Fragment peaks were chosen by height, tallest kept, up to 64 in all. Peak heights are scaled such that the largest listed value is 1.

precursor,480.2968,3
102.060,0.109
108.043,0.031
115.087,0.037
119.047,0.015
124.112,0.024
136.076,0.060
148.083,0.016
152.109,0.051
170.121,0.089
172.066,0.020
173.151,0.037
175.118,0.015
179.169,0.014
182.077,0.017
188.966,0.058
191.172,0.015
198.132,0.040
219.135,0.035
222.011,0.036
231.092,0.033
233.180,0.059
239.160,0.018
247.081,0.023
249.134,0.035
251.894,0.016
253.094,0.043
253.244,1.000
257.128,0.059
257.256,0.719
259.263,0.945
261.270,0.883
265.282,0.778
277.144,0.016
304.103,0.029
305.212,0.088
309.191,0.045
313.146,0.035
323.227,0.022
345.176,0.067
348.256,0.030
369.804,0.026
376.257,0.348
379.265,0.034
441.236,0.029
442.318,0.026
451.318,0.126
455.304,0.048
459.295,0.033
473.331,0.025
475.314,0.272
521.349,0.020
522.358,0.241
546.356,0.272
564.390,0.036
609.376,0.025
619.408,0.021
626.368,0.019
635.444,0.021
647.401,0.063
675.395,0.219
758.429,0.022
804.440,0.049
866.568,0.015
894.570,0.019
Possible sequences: {"(tmtpro)-AVAEELAK(tmtpro)": "secure, 99%"}
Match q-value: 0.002; Order not shown by the fragments: none
Identified fragments: 451.318 is y1, 522.358 is y2, 635.444 is y3, 376.257 is b1, 475.314 is b2, 546.356 is b3, 675.395 is b4, 804.440 is b5, 348.256 is a1, 647.401 is a4, 305.212 is tag ion

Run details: Sample organism: Cricetulus griseus. Experimental condition: run type: fraction series; strain: CHO-K1 GS; material: cells; extract: tryptic peptides, high pH reversed-phase fraction; fraction: fraction 2. Digestion protease: trypsin. Analysis was carried out on timsTOF Pro.